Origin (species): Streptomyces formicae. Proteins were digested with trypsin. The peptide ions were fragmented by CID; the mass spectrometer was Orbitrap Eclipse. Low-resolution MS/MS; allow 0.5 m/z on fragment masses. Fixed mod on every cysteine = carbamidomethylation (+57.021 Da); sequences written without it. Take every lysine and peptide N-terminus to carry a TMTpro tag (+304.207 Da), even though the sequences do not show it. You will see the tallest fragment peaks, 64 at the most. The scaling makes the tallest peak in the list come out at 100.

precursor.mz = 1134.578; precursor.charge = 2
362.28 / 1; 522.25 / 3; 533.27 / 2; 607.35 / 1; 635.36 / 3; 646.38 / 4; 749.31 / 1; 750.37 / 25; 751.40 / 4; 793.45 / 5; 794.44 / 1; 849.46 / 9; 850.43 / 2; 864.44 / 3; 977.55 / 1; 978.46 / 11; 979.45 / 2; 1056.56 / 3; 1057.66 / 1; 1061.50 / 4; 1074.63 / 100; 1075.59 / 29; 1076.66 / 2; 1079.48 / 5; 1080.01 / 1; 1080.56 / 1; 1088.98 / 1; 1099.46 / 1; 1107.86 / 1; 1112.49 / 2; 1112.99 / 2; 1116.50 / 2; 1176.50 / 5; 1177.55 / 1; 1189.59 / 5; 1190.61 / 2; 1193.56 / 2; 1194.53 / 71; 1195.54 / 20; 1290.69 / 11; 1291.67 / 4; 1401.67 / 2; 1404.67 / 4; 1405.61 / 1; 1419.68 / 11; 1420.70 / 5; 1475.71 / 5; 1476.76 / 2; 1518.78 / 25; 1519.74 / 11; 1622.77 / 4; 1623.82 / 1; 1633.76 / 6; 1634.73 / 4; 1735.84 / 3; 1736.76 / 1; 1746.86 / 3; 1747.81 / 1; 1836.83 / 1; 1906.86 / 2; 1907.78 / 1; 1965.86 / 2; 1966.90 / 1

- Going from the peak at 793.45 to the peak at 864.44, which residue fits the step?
  The spacing comes out at 70.99. That corresponds to alanine (A), residue mass 71.04.

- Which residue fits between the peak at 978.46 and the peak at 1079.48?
  The observed gap, 101.02, agrees with the residue mass of threonine (T), 101.05.

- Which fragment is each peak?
  m/z 533.27: y5
m/z 646.38: y6 +L
m/z 793.45: y7 +F
m/z 864.44: y8 +A
m/z 1074.63: y10 +PL
m/z 1189.59: y11 +D
m/z 1290.69: y12 +T
m/z 1419.68: y13 +E
m/z 1518.78: y14 +V
m/z 1633.76: y15 +D
m/z 1746.86: y16 +L
m/z 522.25: b2 +GC
m/z 635.36: b3 +L
m/z 750.37: b4 +D
m/z 849.46: b5 +V
m/z 978.46: b6 +E
m/z 1079.48: b7 +T
m/z 1194.53: b8 +D
m/z 1404.67: b10 +PL
m/z 1475.71: b11 +A
m/z 1622.77: b12 +F
m/z 1735.84: b13 +L
m/z 1056.56: y10-H2O
m/z 1401.67: y13-H2O
m/z 1061.50: b7-H2O
m/z 1176.50: b8-H2O
m/z 607.35: a3
m/z 751.40: b4 iso1
m/z 794.44: y7 iso1
m/z 850.43: b5 iso1
m/z 979.45: b6 iso1
m/z 1057.66: y10-H2O iso1
m/z 1075.59: y10 iso1
m/z 1177.55: b8-H2O iso1
m/z 1190.61: y11 iso1
m/z 1195.54: b8 iso1
m/z 1405.61: b10 iso1
m/z 1420.70: y13 iso1
m/z 1476.76: b11 iso1
m/z 1519.74: y14 iso1
m/z 1623.82: b12 iso1
m/z 1634.73: y15 iso1
m/z 1736.76: b13 iso1
m/z 1747.81: y16 iso1

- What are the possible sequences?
  GCLDVETDPLAFLTEAGR
Match confidence: 99%